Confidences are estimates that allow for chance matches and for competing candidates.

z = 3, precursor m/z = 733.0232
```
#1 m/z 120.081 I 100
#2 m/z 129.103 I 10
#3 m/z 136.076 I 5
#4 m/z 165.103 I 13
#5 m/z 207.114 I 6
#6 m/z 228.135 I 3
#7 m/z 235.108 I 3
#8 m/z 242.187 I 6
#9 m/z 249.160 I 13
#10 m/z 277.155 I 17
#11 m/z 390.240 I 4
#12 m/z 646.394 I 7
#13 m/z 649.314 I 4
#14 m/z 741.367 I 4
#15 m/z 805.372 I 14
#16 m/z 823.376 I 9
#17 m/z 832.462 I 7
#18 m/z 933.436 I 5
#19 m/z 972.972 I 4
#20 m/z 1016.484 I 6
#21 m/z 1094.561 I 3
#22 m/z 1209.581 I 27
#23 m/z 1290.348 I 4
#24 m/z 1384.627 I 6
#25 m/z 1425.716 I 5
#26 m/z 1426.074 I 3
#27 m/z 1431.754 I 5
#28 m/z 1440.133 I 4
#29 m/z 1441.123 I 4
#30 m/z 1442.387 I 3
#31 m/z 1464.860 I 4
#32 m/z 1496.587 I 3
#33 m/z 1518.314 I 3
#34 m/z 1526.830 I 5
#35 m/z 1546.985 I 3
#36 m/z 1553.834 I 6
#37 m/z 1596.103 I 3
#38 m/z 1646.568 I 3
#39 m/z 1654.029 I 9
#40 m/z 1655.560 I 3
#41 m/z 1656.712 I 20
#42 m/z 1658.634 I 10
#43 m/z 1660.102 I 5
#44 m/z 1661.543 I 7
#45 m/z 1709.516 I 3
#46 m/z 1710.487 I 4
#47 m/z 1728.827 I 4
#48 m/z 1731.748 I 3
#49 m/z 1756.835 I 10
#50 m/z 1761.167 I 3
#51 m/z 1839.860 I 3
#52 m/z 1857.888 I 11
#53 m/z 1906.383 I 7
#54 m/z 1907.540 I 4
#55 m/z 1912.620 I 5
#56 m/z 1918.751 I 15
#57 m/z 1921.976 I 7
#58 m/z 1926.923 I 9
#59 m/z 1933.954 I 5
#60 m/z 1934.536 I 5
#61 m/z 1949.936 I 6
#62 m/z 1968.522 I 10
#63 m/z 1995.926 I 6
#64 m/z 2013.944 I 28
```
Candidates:
1) LYLKQADFDDPRM(ox)FTSSF (90%)
Modifications: oxidation on M13
Calculated mass: 2196.0198 Da
Precursor mass error: +12.7 ppm
Bond coverage: 10 of 17
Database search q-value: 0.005
Protein's organism: Caenorhabditis elegans
Observed mass: 2196.048 Da
Assigned peaks: 277.16 -> b2; 390.24 -> b3; 646.39 -> b5; 832.46 -> b7; 1094.56 -> b9; 1209.58 -> b10; 1756.84 -> b14; 1857.89 -> b15; 972.97 -> b16 2+; 1016.48 -> b17 2+; 235.11 -> y2-H2O; 1839.86 -> b15-H2O; 1926.92 -> b16-H2O; 2013.94 -> b17-H2O; 249.16 -> a2; 242.19 -> int. LK; 649.31 -> int. PRM(ox)FT; 120.08 -> Imm-F; 136.08 -> Imm-Y

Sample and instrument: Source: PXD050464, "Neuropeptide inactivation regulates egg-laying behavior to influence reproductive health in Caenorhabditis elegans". The biological source of the sample is Caenorhabditis elegans. Day 2 adult hermaphrodites homogenized in methanol/water/acetic acid, sonicated, hexane delipidated, G-10 size exclusion (>700 Da), C18 desalted; nanoLC C18 gradient on Q Exactive Plus, data-dependent Top10 HCD. Protease digestion: not performed.